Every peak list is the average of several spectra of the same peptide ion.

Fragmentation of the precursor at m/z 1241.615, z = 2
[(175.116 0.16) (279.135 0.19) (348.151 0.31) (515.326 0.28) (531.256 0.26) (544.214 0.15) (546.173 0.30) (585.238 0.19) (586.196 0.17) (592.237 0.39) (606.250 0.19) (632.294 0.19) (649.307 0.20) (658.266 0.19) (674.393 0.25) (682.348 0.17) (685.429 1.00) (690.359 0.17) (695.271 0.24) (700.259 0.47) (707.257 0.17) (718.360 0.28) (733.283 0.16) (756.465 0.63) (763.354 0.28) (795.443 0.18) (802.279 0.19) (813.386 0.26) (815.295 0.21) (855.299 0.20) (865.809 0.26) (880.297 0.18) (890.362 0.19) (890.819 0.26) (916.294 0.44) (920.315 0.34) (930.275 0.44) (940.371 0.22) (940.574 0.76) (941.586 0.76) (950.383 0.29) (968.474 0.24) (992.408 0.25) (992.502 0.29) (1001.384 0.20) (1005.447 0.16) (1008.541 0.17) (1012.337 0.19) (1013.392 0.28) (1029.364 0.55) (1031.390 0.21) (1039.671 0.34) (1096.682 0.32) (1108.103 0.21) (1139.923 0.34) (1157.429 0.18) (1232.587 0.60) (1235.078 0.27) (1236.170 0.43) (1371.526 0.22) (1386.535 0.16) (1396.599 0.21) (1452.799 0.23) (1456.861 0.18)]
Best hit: FC(cam)MFNDDVQGTAGVALAGLLGAVR
Assignment confidence: 0.99
Mods: carbamidomethylation on C2
Monoisotopic mass: 2481.2145 Da
Explained intensity: 40%
Backbone bonds with an ion: 13 of 23
Residues whose order the peaks leave open: F1-F4, G10-A12, A15-L16, G18-L19, L20-V23
Peak labels:
[(175.116 0.16)[y(1)+] (279.135 0.19)[n/a] (348.151 0.31)[n/a] (515.326 0.28)[y(5)+] (531.256 0.26)[n/a] (544.214 0.15)[n/a] (546.173 0.30)[n/a] (585.238 0.19)[n/a] (586.196 0.17)[b(4)+] (592.237 0.39)[n/a] (606.250 0.19)[n/a] (632.294 0.19)[n/a] (649.307 0.20)[n/a] (658.266 0.19)[n/a] (674.393 0.25)[n/a] (682.348 0.17)[n/a] (685.429 1.00)[y(7)+] (690.359 0.17)[n/a] (695.271 0.24)[n/a] (700.259 0.47)[b(5)+] (707.257 0.17)[n/a] (718.360 0.28)[n/a] (733.283 0.16)[n/a] (756.465 0.63)[y(8)+] (763.354 0.28)[n/a] (795.443 0.18)[n/a] (802.279 0.19)[n/a] (813.386 0.26)[n/a] (815.295 0.21)[b(6)+] (855.299 0.20)[n/a] (865.809 0.26)[n/a] (880.297 0.18)[n/a] (890.362 0.19)[n/a] (890.819 0.26)[n/a] (916.294 0.44)[n/a] (920.315 0.34)[n/a] (930.275 0.44)[b(7)+] (940.371 0.22)[n/a] (940.574 0.76)[y(10)+] (941.586 0.76)[y(10)+ isotope] (950.383 0.29)[n/a] (968.474 0.24)[n/a] (992.408 0.25)[n/a] (992.502 0.29)[n/a] (1001.384 0.20)[a(8)+] (1005.447 0.16)[n/a] (1008.541 0.17)[n/a] (1012.337 0.19)[b(8)-NH3+] (1013.392 0.28)[n/a] (1029.364 0.55)[b(8)+] (1031.390 0.21)[n/a] (1039.671 0.34)[y(11)+] (1096.682 0.32)[y(12)+] (1108.103 0.21)[n/a] (1139.923 0.34)[n/a] (1157.429 0.18)[b(9)+] (1232.587 0.60)[prec-H2O++] (1235.078 0.27)[n/a] (1236.170 0.43)[n/a] (1371.526 0.22)[n/a] (1386.535 0.16)[b(12)+] (1396.599 0.21)[n/a] (1452.799 0.23)[n/a] (1456.861 0.18)[n/a]]

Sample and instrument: The sample comes from Zea mays. Fragmentation used: CID.